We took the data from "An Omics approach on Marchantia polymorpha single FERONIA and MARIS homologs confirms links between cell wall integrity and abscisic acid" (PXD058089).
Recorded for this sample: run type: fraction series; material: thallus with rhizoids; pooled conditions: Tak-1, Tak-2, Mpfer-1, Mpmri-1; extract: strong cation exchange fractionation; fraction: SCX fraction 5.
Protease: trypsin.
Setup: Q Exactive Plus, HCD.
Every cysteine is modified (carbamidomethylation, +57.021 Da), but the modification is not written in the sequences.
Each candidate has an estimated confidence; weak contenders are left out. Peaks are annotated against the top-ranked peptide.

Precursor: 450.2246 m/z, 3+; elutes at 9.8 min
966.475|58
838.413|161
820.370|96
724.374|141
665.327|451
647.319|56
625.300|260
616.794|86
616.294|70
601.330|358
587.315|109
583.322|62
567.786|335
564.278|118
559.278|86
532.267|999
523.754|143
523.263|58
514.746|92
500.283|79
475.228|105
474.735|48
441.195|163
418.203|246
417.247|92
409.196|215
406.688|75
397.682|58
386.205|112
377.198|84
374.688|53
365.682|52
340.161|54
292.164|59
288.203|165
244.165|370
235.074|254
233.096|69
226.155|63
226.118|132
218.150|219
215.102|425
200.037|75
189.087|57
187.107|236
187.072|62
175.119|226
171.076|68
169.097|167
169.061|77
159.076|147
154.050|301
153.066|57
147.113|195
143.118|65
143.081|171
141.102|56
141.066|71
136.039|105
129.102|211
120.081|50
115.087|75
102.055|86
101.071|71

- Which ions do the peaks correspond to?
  {"147.113": "y1", "244.165": "y2", "500.283": "y4", "587.315": "y5", "724.374": "y6", "838.413": "y7", "966.475": "y8", "532.267": "y9^2+", "567.786": "y10^2+", "215.102": "b2", "625.300": "b6", "129.102": "y1-H2O", "226.155": "y2-H2O", "474.735": "y8-H2O^2+", "475.228": "y8-NH3^2+", "523.263": "y9-H2O^2+", "523.754": "y9-NH3^2+", "559.278": "y10-NH3^2+", "616.294": "y11-H2O^2+", "187.107": "a2", "141.102": "internal-AP-CO", "159.076": "internal-DA-CO", "169.097": "internal-AP", "187.072": "internal-DA", "226.118": "internal-PQ", "340.161": "internal-PQN", "101.071": "imm(Q)", "616.794": "y11-H2O^2+ 13C"}

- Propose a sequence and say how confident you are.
  VDAPQNHSQQPK
Estimated confidence: 0.99